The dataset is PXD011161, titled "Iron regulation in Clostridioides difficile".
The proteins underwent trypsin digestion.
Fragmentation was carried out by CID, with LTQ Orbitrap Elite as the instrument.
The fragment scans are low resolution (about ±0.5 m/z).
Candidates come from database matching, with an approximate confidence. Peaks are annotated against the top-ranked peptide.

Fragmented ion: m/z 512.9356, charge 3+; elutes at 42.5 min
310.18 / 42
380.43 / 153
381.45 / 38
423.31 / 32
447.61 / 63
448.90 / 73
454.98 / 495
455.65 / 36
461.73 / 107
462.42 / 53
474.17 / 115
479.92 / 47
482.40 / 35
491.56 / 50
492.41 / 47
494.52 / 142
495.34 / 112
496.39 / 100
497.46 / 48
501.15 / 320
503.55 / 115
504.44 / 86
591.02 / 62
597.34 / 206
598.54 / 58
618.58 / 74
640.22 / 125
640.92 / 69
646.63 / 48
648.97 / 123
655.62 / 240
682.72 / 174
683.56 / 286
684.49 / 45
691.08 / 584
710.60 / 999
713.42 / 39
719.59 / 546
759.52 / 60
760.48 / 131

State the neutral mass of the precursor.
First m/z − 1.00728, then × 3: 1535.785 Da.

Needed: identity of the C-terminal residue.
K = lysine.

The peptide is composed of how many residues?
Residues: 13.

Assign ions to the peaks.
y2 +YK: 310.18
y3 +I: 423.31
y5 +SS: 597.34
y6 +Y: 760.48
y9++ +KYE: 591.02
y10++ +V: 640.22
y11++ +T: 691.08
y12++ +G: 719.59
y12-H2O++: 710.60
b8-H2O++: 461.73
b7-H2O++ or y6++: 380.43
y5 isotope: 598.54

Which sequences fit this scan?
VGTVKYEYSSIYK, probability 99%

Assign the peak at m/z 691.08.
Ion y11++ is the peak at m/z 691.08: the last 11 residues (TVKYEYSSIYK), charge 2+.

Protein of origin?
non-specific serine/threonine protein kinase (pknB, A0A9P3WRT1), residues 502 to 514 (other genes whose proteins hold it: 4).

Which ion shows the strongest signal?
The peak at m/z 710.60 is the ion y12-H2O++, which here means the last 12 residues (GTVKYEYSSIYK), charge 2+ after loss of water.

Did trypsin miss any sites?
The count is 1, after K5.